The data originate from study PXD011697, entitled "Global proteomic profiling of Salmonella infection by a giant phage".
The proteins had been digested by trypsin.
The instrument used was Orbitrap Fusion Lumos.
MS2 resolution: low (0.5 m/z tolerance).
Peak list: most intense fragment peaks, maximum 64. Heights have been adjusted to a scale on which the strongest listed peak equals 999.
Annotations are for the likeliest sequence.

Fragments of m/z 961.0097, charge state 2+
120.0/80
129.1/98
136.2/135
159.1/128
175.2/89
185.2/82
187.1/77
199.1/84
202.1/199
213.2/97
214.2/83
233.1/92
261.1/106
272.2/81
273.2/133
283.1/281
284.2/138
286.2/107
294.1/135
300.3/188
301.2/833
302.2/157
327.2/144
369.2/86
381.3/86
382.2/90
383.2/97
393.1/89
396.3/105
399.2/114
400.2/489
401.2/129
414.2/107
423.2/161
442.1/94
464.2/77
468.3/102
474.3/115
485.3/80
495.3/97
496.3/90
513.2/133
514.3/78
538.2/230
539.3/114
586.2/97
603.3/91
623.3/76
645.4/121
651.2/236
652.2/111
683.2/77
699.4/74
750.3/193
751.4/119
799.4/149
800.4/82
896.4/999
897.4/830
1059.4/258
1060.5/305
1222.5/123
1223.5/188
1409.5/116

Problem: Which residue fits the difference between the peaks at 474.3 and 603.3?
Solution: It works out to 129.0, which fits glutamate (E) (residue mass 129.0).

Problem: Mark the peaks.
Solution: 129.1 (y(1)-H2O), 159.1 (imm W), 202.1 (b(2)), 273.2 (a(3)), 283.1 (b(3)-H2O), 301.2 (b(3)), 382.2 (b(4)-H2O), 383.2 (b(4)-NH3), 400.2 (b(4)), 401.2 (b(4) iso1), 474.3 (y(4)), 485.3 (a(5)), 495.3 (b(5)-H2O), 513.2 (b(5)), 586.2 (y(5)-NH3), 603.3 (y(5)), 699.4 (b(6)), 799.4 (y(7)), 800.4 (y(7) iso1), 896.4 (y(8)), 1059.4 (y(9)), 1222.5 (y(10))

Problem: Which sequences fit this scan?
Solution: NSVVLWYYPPVEDIVK
Confidence: firm